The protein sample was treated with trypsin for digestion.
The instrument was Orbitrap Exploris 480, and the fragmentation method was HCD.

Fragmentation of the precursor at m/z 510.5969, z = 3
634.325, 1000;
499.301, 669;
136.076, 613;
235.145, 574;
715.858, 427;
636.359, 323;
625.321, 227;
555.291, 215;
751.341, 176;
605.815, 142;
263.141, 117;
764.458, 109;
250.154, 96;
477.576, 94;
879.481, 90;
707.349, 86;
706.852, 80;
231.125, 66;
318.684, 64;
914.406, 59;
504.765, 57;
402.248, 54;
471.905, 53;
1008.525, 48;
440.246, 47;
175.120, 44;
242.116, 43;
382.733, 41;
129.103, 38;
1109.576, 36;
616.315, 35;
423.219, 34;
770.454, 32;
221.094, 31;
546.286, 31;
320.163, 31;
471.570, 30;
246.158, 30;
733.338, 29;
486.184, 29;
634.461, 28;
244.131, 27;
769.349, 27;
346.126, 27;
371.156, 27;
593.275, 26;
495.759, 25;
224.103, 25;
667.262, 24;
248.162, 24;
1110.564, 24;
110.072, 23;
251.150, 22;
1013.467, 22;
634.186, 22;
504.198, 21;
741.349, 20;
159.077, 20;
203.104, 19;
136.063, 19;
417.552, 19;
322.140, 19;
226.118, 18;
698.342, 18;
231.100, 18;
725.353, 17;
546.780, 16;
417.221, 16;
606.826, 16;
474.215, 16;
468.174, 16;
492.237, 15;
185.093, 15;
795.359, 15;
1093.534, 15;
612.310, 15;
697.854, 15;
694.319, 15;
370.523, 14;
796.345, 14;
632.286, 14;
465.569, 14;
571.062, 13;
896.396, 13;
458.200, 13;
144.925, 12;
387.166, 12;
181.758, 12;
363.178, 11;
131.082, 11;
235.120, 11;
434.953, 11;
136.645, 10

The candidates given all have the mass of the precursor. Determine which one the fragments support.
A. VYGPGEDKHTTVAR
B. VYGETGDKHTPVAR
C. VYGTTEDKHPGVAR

C fits best.

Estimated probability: 99%
Peak annotations:
634.325,y12^2
499.301,y5
136.076,immonium Y
235.145,a2
715.858,y13^2
636.359,y6
625.321,y12-H2O^2
555.291,y10^2
605.815,y11^2
263.141,b2
764.458,y7
250.154,y5^2
477.576,y13^3
879.481,y8
707.349,y13-NH3^2
706.852,y13-H2O^2
318.684,y6^2
504.765,y9^2
402.248,y4
1008.525,y9
440.246,y8^2
175.120,y1
382.733,y7^2
1109.576,y10
423.219,y12^3
221.094,internal-YG
546.286,y10-H2O^2
320.163,b3
246.158,y2
244.131,internal-DK
346.126,internal-TED
593.275,b11^2
495.759,y9-H2O^2
110.072,immonium H
1013.467,b9-H2O
159.077,internal-GT
203.104,internal-TT
322.140,internal-YGT
231.100,internal-TE
546.780,y10-NH3^2
185.093,internal-TT-H2O
131.082,internal-GT-CO
235.120,internal-HP